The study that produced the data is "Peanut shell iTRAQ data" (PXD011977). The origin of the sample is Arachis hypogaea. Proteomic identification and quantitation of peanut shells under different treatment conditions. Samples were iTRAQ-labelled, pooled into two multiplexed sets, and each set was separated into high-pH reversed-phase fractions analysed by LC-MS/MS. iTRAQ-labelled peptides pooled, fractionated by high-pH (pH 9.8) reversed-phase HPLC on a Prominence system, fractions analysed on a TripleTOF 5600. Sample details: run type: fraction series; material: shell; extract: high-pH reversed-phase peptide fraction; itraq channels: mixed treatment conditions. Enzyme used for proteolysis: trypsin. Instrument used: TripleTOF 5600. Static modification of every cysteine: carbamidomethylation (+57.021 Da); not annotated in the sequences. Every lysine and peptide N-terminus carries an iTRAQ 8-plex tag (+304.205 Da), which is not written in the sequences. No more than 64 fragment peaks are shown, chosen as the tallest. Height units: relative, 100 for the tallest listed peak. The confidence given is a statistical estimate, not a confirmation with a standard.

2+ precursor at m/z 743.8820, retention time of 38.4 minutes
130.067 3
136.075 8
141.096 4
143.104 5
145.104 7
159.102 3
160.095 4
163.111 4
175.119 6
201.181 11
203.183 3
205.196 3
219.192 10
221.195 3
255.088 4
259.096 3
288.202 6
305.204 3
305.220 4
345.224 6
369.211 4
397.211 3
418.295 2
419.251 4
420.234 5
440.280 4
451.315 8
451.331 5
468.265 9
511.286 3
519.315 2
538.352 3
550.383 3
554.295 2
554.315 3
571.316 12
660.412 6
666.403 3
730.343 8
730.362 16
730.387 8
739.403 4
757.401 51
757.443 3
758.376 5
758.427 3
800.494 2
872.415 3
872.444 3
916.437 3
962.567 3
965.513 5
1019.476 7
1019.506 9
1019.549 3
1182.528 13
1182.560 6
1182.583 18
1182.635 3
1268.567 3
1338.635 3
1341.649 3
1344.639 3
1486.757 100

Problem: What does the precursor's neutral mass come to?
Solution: 1485.749 Da, from (m/z − 1.00728) × 2.

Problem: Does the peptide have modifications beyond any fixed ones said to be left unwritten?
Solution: No, none.

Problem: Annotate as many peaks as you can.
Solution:
175.119	y(1)
288.202	y(2)
345.224	y(3)
571.316	y(5)
757.401	y(6)
872.415	y(7)
1019.506	y(8)
730.362	b(3)
916.437	b(4)
554.295	y(5)-17
739.403	y(6)-18
440.280	a(1)
1486.757	prec
136.075	imm. Y

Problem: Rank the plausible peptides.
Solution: YFDWPEGLR - 0.99

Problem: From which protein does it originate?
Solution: fructose-bisphosphatase (Ahy_B03g063337, A0A444ZWW0), residues 220 to 228.

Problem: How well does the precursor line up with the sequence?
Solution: By calculation the m/z is 743.8852, which means an error of -4.3 ppm.